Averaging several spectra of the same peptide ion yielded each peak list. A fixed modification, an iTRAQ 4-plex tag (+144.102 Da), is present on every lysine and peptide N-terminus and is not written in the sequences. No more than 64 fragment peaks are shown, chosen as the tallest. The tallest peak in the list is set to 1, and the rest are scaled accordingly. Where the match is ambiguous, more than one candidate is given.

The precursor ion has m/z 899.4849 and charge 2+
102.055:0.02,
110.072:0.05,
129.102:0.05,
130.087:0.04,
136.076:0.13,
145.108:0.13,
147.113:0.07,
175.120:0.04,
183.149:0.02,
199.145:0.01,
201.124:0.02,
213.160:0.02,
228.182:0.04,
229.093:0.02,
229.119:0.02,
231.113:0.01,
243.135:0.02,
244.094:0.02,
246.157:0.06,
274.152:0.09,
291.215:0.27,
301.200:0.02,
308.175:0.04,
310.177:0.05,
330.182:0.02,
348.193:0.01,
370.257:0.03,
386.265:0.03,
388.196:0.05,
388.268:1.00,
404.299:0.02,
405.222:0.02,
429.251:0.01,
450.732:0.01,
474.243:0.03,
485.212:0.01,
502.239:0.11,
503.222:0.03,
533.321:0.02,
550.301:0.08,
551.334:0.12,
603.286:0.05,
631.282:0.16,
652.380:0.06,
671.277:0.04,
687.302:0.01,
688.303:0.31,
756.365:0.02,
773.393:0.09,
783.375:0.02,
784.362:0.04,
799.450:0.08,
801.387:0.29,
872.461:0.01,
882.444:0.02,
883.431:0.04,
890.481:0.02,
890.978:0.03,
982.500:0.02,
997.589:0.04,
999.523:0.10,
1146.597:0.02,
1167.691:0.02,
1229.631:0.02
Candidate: ENNEGIVVFTYPK
Conf.: 99%
Share of listed intensity explained: 83%; Bond coverage: 11 of 12; Order not shown by the fragments: none
Peak labels: 102.055 is imm E; 136.076 is imm Y; 145.108 is tag ion; 199.145 is int(VV); 213.160 is int(IV); 229.093 is int(NN); 244.094 is int(NE); 246.157 is a1; 274.152 is b1; 291.215 is y1; 330.182 is int(VFT-H2O); 348.193 is int(VFT); 370.257 is y2-H2O; 388.196 is b2; 388.268 is y2; 474.243 is a3; 485.212 is b3-NH3; 502.239 is b3; 533.321 is y3-H2O; 551.334 is y3; 603.286 is a4; 631.282 is b4; 652.380 is y4; 671.277 is b5-NH3; 688.303 is b5; 773.393 is a6; 783.375 is b6-H2O; 784.362 is b6-NH3; 799.450 is y5; 801.387 is b6; 882.444 is b7-H2O; 883.431 is b7-NH3; 890.481 is precursor-H2O++; 890.978 is precursor-NH3++; 982.500 is b8-NH3; 997.589 is y7; 999.523 is b8; 1146.597 is b9; 1167.691 is y9; 1229.631 is b10-H2O

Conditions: The sample material stems from Plasmodium falciparum. Acquired with HCD fragmentation.